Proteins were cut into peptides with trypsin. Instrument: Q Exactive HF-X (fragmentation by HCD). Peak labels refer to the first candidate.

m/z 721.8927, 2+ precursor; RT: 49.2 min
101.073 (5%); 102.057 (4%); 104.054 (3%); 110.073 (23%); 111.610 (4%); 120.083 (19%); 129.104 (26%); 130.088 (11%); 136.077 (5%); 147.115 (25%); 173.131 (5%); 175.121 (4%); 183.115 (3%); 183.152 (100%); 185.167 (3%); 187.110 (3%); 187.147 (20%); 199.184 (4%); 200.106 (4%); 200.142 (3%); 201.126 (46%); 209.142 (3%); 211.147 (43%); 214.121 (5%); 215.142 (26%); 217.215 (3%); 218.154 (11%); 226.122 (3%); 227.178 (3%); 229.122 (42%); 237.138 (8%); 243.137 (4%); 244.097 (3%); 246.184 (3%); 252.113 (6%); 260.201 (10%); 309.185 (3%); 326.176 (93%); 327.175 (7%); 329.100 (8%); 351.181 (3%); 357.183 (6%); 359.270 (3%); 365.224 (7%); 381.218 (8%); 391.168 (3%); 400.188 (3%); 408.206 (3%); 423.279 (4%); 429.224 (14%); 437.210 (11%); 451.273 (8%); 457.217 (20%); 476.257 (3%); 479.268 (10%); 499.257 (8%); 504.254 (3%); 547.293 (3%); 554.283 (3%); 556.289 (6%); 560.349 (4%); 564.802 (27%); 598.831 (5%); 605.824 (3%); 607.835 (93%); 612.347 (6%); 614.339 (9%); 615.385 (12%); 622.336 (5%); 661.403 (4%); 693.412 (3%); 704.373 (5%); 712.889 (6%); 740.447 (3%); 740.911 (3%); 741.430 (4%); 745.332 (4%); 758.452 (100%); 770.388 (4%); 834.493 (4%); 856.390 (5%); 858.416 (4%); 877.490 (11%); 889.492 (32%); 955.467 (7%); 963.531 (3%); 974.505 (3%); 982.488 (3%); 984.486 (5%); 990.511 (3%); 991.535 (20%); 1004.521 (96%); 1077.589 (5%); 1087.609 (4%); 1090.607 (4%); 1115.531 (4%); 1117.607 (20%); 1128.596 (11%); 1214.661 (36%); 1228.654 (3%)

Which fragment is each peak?
y1 at 147.115, y2 at 260.201, y3 at 359.270, y5 at 560.349, y6 at 661.403, y7 at 758.452, y8 at 889.492, y9 at 1004.521, y10 at 1117.607, y11 at 1214.661, y11^2+ at 607.835, b2 at 229.122, b3 at 326.176, y1-H2O at 129.104, y1-NH3 at 130.088, y7-H2O at 740.447, y7-NH3 at 741.430, y11-H2O^2+ at 598.831, a2 at 201.126, prec-H2O^2+ at 712.889, internal PI-CO at 183.152, internal PI at 211.147, internal NV at 214.121, internal PTSN at 400.188, internal PIDM at 457.217, internal PTSNV at 499.257, internal PTSNVL at 612.347, Imm-E at 102.057, Imm-M at 104.054

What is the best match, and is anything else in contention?
VEPIDMPTSNVLK
Chance of being right: 99%
Close rivals: none

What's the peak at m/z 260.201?
m/z 260.201 is assigned as y2, that is, the last 2 residues (LK), charge 1+.

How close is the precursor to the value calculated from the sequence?
The m/z should be 721.8816 in theory, so the error is +15.4 ppm.

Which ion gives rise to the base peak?
m/z 758.452 is identified as y7, representing the last 7 residues (PTSNVLK), charge 1+.

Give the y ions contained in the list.
y1, y2, y3, y5, y6, y7, y8, y9, y10 and y11.